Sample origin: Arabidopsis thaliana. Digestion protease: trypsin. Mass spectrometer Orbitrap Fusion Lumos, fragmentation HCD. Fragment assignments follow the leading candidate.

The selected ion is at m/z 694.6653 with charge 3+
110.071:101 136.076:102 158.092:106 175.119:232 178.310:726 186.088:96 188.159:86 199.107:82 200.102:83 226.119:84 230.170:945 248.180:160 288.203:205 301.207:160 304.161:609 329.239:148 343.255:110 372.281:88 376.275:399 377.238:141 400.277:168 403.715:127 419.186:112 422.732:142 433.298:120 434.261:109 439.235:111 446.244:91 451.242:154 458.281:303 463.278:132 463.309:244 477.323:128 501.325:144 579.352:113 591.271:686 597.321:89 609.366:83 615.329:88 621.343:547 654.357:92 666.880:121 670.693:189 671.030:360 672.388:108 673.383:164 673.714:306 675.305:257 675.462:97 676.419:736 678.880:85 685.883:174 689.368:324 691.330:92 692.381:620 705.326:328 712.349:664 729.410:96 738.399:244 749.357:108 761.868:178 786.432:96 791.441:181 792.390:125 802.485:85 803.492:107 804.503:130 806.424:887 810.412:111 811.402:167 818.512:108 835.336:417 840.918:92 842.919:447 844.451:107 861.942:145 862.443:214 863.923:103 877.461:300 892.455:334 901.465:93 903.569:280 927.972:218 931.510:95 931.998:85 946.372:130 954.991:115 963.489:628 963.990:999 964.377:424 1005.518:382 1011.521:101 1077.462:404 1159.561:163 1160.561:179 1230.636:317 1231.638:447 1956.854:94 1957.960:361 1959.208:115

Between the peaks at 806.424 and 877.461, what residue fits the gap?
The gap equals 71.037 and corresponds to alanine (A), which has a residue mass of 71.037.

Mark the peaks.
230.17: intact tag
806.42: b5
692.38: b4
304.16: y2
621.34: b3
964.38: y8
835.34: y7
1077.46: y9
1005.52: b7
458.28: b2
877.46: b6
675.31: y6
175.12: y1
329.24: b1
946.37: y8-H2O
419.19: y3
158.09: y1-NH3
136.08: imm(Y)

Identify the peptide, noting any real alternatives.
[+229.1629]-VEYANAQLEC[+57.0215]NAADER (0.99)

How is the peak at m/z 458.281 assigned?
m/z 458.281 corresponds to b2, i.e. the first 2 residues (VE), charge 1+.